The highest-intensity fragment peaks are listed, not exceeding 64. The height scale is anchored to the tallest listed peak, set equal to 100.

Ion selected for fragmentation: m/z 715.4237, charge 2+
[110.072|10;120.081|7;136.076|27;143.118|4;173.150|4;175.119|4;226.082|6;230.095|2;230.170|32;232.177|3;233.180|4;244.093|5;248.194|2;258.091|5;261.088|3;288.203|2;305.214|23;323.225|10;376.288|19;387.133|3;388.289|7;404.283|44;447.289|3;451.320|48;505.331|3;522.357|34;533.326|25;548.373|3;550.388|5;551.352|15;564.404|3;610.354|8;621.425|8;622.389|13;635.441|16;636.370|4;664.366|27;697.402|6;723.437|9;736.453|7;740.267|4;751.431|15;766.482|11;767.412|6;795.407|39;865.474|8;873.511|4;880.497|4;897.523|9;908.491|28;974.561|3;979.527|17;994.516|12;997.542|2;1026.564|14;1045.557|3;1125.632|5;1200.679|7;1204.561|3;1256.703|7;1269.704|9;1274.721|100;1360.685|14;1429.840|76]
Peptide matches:
1. [TMTpro]-VEMMIAK[TMTpro], probability 99%
Precursor mass error: -0.1 ppm | Matched intensity: 52% | Bond coverage: 6 of 6 | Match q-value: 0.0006 | Species: Python bivittatus | Precursor neutral mass: 1428.833 Da
Marked peaks: prec = 1429.840, y1 = 451.320, b1 = 404.283, b4 = 795.407, y2 = 522.357, b5 = 908.491, b3 = 664.366, b2 = 533.326, tag ion = 305.214, a1 = 376.288, b6 = 979.527, y3 = 635.441, y6 = 1026.564, y4 = 766.482, y5 = 897.523, a4 = 767.412, y5-NH3 = 880.497, a3 = 636.370, a2 = 505.331

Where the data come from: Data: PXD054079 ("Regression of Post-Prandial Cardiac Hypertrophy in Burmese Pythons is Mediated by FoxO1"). The sample is from Python bivittatus. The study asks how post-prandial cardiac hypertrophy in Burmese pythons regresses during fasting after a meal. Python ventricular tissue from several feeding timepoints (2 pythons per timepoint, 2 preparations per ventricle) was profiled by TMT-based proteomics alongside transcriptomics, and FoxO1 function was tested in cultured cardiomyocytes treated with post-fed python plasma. Sample conditions: material: heart ventricle tissue; mixed: pooled feeding timepoints (TMT multiplex). Peptides were generated by digestion with trypsin. Run on Q Exactive HF-X. Fragments with a clear isotope pattern were recalculated as singly charged ions.